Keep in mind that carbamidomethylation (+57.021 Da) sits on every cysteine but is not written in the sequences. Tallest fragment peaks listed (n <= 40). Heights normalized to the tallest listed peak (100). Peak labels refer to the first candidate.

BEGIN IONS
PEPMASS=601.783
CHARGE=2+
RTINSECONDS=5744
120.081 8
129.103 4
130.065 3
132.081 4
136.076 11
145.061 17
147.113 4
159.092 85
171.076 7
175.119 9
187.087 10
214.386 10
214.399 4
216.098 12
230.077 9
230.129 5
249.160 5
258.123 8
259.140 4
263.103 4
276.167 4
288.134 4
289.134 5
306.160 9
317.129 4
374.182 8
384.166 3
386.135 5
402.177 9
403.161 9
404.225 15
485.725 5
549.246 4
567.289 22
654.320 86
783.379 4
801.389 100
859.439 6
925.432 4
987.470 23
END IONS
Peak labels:
175.119	y1+
276.167	y2+
404.225	y4+
567.289	y5+
654.320	y6+
801.389	y7+
987.470	y8+
145.061	b2+
216.098	b3+
402.177	b4+
549.246	b5+
259.140	y2-NH3+
783.379	y7-H2O+
485.725	y8-NH3++
384.166	b4-H2O+
374.182	a4+
230.129	internal-AW-CO
258.123	internal-AW
120.081	immonium F
136.076	immonium Y
159.092	immonium W
Assignment: SGAWFSYGATR
Reliability: confident
Close rivals: n/a
Elemental formula: C55H75N15O16
Calculated mass: 1201.5516 Da
Bond coverage: 8 of 10
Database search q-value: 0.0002
Order not fixed by the main ion series: S1-G2, G8-A9

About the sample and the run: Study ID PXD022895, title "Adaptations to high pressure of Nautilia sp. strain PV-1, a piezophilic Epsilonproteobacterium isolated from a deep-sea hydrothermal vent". The biological source of the sample is Nautilia sp. PV-1. The study examines how hydrostatic pressure affects protein expression in a piezophilic, thermophilic, chemolithoautotrophic deep-sea vent bacterium. Cells were grown in a high-pressure continuous culture at high pressure (20 MPa) and low pressure, and in low-pressure batch culture, and compared by label-free spectral-counting proteomics with two biological and two technical replicates. The sample: strain: PV-1; material: cells; genome: NZ_CP026530. The peptides result from digestion with trypsin. Spectra from Q Exactive HF.